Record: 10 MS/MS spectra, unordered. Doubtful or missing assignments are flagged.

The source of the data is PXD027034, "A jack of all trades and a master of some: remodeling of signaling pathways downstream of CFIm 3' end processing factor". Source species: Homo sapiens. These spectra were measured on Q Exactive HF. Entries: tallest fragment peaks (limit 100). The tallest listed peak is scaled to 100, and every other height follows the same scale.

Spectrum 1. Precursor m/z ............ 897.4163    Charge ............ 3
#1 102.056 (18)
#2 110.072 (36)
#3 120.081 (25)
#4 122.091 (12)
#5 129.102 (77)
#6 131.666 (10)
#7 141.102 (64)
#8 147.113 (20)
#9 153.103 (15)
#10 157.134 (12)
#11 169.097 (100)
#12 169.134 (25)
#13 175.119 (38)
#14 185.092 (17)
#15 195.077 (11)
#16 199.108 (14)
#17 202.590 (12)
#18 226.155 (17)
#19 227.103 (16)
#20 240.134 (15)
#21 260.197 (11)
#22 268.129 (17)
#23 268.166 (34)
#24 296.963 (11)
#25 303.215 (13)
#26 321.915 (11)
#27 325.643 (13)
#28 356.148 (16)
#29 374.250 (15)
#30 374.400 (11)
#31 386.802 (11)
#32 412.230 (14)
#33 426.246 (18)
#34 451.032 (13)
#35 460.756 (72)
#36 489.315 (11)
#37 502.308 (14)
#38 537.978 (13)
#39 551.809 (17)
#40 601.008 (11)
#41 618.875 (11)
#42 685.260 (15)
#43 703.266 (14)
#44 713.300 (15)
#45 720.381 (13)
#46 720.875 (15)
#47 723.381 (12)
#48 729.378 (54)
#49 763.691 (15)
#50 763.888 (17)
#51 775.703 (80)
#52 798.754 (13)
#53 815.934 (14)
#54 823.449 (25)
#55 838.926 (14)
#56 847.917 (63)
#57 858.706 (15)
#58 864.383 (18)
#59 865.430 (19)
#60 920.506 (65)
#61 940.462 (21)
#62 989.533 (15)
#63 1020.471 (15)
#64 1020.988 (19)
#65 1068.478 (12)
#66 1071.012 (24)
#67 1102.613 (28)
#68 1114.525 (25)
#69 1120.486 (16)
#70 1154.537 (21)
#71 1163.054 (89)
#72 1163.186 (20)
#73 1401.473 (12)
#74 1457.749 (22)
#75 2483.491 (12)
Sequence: APVPSTC[Carbamidomethyl]SSTFPEELS[Phospho]PPSHQAKR (prob. 0.99)
Molecular formula: C112H177N32O41PS; Share of listed intensity explained: 51%; Bond coverage: 8 of 23; Organism: Homo sapiens; Order not fixed by the main ion series: A1-P2, P4-S16, P18-H20
Peaks accounted for: immonium E = 102.06 | immonium H = 110.07 | immonium F = 120.08 | a2 = 141.10 | b2 = 169.10 | y1 = 175.12 | internal PS = 185.09 | internal PE-28 = 199.11 | internal PE = 227.10 | b3 = 268.17 | y2 = 303.22 | internal PEE = 356.15 | y3 = 374.25 | y7(2+) = 412.23 | y8(2+) = 460.76 | y4 = 502.31 | y10-98(2+) = 551.81 | y13-98(2+) = 729.38 | y7 = 823.45 | y8 = 920.51 | y17-98(2+) = 940.46 | y9-98 = 989.53 | y19-98(2+) = 1071.01 | y10-98 = 1102.61 | y20-98(2+) = 1114.53 | y21-98(2+) = 1163.05 | y13-98 = 1457.75

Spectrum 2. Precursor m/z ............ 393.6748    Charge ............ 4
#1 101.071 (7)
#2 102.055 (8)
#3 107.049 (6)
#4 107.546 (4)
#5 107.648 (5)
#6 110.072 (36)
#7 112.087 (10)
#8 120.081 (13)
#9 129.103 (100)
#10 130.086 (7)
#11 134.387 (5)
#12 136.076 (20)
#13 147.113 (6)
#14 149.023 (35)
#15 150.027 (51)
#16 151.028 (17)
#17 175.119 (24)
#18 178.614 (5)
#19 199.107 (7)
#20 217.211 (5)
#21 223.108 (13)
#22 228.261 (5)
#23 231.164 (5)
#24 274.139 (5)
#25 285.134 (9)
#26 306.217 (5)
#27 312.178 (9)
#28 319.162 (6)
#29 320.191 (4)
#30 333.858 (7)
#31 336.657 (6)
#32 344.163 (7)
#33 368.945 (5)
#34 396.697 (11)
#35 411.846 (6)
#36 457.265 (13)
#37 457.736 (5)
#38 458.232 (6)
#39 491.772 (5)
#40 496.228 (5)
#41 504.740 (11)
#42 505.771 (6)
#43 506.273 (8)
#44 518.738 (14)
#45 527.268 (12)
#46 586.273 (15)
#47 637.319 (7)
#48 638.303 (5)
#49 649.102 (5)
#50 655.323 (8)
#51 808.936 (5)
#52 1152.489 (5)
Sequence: SKSYS[Phospho]FHQSQHR (prob. 0.90)
Molecular formula: C64H95N22O23P; Share of listed intensity explained: 34%; Bond coverage: 5 of 11; Organism: Homo sapiens; Order not fixed by the main ion series: S1-F6, S9-Q10
Peaks accounted for: immonium Q = 101.07 | immonium H = 110.07 | immonium R-17 = 112.09 | immonium F = 120.08 | immonium Y = 136.08 | y1 = 175.12 | b2-17 = 199.11 | y2 = 312.18 | y5-18(2+) = 319.16 | internal QSQ = 344.16 | y6(2+) = 396.70 | y8-98(2+) = 504.74 | y4 = 527.27 | y9-98(2+) = 586.27 | y5-18 = 637.32 | y5-17 = 638.30 | y5 = 655.32

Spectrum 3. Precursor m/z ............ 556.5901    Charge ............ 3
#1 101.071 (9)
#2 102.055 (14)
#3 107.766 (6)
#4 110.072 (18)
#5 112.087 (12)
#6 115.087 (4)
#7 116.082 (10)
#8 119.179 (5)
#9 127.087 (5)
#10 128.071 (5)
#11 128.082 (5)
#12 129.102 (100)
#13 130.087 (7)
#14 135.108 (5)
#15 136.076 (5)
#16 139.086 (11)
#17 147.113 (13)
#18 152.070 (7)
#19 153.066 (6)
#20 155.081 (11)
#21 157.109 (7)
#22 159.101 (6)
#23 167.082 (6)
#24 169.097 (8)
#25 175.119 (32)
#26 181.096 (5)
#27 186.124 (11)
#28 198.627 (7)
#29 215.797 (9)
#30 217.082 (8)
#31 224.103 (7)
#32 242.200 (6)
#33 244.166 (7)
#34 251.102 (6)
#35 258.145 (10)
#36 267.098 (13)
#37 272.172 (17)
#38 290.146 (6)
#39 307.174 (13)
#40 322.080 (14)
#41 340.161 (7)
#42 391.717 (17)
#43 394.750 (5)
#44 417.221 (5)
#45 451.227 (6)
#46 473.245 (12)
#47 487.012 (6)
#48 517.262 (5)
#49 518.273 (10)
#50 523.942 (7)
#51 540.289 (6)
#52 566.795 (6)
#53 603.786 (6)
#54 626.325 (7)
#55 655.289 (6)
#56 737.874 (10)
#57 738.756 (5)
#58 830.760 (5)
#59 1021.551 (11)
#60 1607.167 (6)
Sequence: unidentified

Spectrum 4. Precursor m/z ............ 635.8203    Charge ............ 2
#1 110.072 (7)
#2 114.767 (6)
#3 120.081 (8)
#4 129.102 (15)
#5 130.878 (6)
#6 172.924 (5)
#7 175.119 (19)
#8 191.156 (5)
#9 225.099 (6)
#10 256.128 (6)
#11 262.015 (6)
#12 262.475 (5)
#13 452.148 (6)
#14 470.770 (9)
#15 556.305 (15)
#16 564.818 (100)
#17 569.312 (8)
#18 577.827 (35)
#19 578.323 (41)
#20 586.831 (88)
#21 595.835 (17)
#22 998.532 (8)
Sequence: no reliable match

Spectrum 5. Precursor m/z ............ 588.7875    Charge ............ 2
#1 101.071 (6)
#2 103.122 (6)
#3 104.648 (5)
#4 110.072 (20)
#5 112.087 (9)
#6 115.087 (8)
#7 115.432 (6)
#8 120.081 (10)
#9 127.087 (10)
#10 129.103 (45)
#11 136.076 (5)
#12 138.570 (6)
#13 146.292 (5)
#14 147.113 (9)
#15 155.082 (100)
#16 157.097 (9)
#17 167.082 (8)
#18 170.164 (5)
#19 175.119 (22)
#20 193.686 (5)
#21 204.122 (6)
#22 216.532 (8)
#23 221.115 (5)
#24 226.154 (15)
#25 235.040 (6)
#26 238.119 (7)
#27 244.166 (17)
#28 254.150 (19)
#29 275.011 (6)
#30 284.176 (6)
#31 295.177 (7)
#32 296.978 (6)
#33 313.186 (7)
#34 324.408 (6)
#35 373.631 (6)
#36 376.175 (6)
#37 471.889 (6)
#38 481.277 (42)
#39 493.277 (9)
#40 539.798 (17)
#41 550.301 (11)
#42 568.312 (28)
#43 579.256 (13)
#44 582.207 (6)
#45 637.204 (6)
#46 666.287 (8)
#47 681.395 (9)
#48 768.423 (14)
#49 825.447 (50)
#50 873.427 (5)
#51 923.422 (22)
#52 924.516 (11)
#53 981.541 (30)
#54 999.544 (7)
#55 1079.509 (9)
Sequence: no reliable match

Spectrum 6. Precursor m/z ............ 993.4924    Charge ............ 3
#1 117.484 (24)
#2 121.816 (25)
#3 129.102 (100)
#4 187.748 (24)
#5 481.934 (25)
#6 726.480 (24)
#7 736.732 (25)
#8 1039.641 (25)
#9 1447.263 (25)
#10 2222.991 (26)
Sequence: none found

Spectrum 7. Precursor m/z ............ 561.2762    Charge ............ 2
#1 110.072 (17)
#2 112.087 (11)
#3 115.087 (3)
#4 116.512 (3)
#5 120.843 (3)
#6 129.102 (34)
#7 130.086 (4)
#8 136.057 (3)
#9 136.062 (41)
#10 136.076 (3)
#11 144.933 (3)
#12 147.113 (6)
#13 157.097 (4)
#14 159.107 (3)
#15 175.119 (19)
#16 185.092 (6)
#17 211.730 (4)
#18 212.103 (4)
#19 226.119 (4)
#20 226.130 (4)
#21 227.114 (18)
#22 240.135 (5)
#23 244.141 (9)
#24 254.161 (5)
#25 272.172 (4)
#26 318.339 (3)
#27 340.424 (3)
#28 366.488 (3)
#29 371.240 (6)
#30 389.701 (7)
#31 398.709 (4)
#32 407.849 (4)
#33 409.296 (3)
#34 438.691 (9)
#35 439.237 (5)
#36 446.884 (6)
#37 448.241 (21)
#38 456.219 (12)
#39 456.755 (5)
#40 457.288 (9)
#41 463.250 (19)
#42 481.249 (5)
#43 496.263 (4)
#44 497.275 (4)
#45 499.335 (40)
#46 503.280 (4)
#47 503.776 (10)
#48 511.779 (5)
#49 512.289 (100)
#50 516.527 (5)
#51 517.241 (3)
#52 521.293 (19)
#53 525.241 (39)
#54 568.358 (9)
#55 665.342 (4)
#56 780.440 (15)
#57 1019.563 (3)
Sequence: no reliable match

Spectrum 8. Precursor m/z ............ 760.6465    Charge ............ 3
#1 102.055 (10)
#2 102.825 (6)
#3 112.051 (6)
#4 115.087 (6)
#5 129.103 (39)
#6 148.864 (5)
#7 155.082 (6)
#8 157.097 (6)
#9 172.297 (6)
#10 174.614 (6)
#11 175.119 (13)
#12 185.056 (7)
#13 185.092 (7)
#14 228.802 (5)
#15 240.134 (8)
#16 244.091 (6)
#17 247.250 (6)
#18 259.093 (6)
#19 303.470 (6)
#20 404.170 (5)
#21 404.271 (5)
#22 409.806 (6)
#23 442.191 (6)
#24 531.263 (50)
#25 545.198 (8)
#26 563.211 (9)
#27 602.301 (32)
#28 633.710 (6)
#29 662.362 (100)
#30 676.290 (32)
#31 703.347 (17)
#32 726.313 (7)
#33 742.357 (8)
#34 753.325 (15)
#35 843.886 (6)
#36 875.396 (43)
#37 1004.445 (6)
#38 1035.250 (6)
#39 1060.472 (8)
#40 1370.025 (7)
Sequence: no confident match

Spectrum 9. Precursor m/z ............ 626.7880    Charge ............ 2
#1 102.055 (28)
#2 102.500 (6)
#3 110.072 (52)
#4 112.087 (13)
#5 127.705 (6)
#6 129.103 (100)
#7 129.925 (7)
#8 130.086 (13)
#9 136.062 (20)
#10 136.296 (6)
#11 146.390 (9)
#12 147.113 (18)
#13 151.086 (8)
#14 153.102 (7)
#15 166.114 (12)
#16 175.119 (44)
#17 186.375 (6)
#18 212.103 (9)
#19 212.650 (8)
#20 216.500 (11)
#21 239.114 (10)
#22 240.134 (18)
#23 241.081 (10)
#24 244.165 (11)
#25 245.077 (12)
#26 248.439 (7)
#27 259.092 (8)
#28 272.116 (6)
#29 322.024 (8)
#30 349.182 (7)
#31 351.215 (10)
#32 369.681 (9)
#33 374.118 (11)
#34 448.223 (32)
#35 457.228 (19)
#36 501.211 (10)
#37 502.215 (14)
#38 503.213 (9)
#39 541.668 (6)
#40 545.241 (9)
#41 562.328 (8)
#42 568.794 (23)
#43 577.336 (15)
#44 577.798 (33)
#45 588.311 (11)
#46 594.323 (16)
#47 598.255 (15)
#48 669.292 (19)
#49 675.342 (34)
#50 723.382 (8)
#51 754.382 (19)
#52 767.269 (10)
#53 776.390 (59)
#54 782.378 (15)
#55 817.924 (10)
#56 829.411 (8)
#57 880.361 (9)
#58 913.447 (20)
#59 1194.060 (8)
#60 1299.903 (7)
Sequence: AGIHTSGS[Phospho]LSSR (prob. 0.40); AGIHTS[Phospho]GSLSSR (prob. 0.40); AGIHTSGSLSS[Phospho]R (prob. 0.10); AGIHT[Phospho]SGSLSSR (prob. 0.05)
These differ only in where the modification sits.
Organism: Homo sapiens
Peaks accounted for for the leading candidate: immonium H = 110.07 | immonium R-17 = 112.09 | y1 = 175.12 | y3 = 349.18 | y9-98(2+) = 457.23 | precursor-98(2+) = 577.80 | y6-98 = 588.31 | y7-98 = 675.34 | y8-98 = 776.39 | y9-98 = 913.45

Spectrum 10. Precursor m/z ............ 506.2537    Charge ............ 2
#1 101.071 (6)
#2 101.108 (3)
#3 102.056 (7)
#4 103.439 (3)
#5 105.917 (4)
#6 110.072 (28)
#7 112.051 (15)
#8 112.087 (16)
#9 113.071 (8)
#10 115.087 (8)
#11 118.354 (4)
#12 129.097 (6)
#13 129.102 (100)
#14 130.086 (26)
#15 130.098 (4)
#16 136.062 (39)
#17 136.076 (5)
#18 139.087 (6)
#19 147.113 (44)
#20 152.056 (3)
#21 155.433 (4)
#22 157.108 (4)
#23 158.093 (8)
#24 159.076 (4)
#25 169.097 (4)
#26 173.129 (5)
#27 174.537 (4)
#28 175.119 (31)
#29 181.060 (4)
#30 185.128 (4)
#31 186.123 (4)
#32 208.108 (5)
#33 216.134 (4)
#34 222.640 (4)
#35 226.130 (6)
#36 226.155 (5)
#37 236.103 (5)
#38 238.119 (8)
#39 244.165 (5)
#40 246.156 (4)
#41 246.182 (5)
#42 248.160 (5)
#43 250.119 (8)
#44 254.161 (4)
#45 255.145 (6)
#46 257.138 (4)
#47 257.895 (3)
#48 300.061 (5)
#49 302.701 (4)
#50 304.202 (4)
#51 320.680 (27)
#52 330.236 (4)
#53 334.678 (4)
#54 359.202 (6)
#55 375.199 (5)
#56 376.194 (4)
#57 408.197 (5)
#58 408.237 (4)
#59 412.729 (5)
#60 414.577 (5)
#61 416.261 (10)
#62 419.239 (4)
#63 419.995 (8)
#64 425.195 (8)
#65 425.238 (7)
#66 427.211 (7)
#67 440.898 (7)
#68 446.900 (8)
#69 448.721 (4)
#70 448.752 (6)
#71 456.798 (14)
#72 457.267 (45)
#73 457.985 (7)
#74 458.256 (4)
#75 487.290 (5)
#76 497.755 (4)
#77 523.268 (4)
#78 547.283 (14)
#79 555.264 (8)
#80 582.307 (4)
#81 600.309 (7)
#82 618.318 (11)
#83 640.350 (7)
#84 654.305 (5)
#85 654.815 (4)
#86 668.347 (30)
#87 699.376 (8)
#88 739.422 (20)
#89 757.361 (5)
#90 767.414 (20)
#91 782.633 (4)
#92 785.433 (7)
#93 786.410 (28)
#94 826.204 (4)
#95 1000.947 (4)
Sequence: no reliable match